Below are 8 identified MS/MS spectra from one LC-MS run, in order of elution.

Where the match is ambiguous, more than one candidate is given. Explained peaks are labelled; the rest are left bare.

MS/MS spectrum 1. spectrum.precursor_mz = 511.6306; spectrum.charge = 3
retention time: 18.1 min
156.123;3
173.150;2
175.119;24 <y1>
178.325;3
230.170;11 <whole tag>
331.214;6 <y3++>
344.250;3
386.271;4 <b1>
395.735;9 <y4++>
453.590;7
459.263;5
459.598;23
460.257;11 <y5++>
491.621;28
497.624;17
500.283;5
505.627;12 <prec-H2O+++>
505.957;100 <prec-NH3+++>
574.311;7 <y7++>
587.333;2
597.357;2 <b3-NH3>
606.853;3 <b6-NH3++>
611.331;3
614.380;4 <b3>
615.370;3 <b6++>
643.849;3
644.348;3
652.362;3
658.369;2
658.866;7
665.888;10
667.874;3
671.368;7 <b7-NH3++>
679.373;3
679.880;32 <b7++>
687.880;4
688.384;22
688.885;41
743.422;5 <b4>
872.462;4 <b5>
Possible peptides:
- [+229.1629]-RVEEEK[+229.1629]ER: confident, 99%
Molecular formula: C59[13C]8H115N17[15N]2O21
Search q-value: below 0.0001
Protein match: A-kinase anchor protein 17A (AKAP17A, Q02040)
Measured neutral mass: 1531.870 Da

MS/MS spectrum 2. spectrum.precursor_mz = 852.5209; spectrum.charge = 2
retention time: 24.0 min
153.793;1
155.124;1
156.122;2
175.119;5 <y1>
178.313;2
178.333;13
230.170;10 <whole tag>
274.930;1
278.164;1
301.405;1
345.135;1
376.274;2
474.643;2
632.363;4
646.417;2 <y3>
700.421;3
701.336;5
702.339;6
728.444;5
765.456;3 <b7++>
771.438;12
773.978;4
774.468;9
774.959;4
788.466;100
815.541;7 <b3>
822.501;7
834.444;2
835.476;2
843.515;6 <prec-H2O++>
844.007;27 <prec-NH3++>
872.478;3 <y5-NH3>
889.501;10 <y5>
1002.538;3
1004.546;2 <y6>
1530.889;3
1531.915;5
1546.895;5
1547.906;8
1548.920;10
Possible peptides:
- [+229.1629]-LK[+229.1629]DNEK[+229.1629]NR: fairly confident, 95%
Molecular formula: C65[13C]12H133N18[15N]3O21
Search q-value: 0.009
Protein match: Spliceosome RNA helicase DDX39B (DDX39B, Q13838)
Measured neutral mass: 1703.027 Da

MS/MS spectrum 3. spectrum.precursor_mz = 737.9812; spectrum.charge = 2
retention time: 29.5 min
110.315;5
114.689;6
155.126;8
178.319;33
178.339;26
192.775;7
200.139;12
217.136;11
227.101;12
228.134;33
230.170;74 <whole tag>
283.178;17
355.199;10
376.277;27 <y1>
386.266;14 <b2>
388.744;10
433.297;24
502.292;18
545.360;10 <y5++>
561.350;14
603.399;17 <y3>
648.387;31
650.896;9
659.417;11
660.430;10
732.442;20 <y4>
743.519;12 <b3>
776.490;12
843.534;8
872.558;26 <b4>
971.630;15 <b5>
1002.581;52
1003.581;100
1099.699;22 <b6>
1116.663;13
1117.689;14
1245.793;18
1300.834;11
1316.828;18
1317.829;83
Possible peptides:
- [+229.1629]-GVK[+229.1629]EVQK[+229.1629]: fairly confident, 95%
Molecular formula: C58[13C]12H122N13[15N]3O17
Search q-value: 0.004
Protein match: H/ACA ribonucleoprotein complex subunit 2 (NHP2, Q9NX24)
Measured neutral mass: 1473.948 Da

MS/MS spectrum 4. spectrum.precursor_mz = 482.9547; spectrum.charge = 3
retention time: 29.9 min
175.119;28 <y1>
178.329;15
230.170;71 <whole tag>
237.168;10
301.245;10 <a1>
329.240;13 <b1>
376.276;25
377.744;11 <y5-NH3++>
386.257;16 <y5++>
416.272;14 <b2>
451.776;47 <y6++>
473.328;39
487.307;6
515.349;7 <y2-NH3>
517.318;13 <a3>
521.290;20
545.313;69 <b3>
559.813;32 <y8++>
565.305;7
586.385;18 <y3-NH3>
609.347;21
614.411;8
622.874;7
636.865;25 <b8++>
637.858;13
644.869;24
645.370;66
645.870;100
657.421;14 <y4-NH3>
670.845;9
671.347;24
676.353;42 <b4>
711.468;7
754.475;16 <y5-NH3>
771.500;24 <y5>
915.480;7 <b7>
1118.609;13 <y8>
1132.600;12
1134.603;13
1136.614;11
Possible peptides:
- [+229.1629]-VSEMPAAK[+229.1629]R: confident, 99%
Molecular formula: C57[13C]8H113N15[15N]2O17S
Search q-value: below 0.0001
Protein match: General transcription factor IIF subunit 1 (GTF2F1, P35269)
Measured neutral mass: 1445.842 Da

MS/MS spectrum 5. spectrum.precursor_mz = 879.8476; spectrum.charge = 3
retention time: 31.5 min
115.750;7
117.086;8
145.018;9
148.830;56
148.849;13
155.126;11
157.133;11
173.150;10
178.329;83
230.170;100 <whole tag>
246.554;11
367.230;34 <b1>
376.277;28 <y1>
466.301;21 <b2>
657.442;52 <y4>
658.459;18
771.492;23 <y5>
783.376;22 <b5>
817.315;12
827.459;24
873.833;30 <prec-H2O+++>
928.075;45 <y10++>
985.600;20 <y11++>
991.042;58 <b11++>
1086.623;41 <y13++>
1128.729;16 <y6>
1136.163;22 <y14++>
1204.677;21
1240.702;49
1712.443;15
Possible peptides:
- [+229.1629]-HVSDDMK[+229.1629]THK[+229.1629]NPALK[+229.1629]: confident, 99%
Molecular formula: C105[13C]16H201N27[15N]4O31S
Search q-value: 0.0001
Protein match: Adenylyl cyclase-associated protein 1 (CAP1, Q01518)
Measured neutral mass: 2636.521 Da

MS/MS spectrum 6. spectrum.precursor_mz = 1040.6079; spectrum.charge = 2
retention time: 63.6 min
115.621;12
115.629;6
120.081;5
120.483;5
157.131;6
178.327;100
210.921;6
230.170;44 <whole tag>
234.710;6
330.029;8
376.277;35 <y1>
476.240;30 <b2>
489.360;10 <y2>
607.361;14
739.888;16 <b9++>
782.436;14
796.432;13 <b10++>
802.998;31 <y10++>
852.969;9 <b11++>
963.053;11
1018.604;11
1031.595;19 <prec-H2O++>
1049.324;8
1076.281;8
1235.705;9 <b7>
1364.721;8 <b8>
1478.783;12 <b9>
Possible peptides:
- [+229.1629]-MDGMTIK[+229.1629]ENIIK[+229.1629]: confident, 99%
Molecular formula: C83[13C]12H165N18[15N]3O25S2
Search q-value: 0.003
Protein match: Spliceosome associated factor 3, U4/U6 recycling protein (SART3, Q15020)
Measured neutral mass: 2079.201 Da

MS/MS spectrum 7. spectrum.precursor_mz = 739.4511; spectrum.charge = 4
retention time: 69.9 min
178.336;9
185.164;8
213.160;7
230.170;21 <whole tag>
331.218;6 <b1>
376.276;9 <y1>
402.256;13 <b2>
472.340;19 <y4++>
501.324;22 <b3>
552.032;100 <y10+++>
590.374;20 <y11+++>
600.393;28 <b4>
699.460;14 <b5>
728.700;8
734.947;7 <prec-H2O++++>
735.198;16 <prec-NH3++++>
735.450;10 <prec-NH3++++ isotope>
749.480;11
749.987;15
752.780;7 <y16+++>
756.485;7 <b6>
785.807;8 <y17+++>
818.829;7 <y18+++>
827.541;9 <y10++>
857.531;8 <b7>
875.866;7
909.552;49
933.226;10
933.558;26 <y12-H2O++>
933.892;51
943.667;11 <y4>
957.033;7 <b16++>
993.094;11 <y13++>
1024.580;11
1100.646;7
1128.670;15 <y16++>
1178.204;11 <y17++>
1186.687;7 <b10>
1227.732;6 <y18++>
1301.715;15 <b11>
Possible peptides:
- [+229.1629]-TAVVVGTITDDVRVQEVPK[+229.1629]LK[+229.1629]: confident, 99%
Molecular formula: C124[13C]12H235N30[15N]3O38
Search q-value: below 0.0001
Protein match: Large ribosomal subunit protein eL18 (RPL18, Q07020)
Measured neutral mass: 2953.775 Da

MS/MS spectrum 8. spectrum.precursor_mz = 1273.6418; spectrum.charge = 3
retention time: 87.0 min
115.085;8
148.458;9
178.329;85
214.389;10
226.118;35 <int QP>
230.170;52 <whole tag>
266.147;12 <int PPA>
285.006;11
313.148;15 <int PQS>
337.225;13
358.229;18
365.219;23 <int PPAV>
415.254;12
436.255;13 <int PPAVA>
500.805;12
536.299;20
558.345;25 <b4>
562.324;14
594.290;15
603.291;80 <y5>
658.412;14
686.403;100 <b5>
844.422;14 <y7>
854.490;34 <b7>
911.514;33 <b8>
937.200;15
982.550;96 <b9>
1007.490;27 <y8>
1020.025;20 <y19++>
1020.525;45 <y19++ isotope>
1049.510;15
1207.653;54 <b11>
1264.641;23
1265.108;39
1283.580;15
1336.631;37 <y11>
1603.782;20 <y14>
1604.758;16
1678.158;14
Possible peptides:
- [+229.1629]-GSIAQPAGAPQPQSTC[+57.0215]PPAVAGPLPTMYQIPEMAR: fairly confident, 90%
Molecular formula: C164[13C]4H269N44[15N]O50S3
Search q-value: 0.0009
Protein match: Neurogenic locus notch homolog protein 2 (NOTCH2, Q04721)
Measured neutral mass: 3817.904 Da

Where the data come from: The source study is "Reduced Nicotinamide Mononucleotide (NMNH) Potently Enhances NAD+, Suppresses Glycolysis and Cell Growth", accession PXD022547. Species of origin: Homo sapiens. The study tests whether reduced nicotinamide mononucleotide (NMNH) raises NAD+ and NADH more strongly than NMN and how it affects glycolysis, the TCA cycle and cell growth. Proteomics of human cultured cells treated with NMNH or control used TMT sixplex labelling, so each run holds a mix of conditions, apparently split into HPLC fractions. Sample conditions: material: cultured cells. The protease here was trypsin. Data were collected with HCD fragmentation on Orbitrap Fusion Lumos.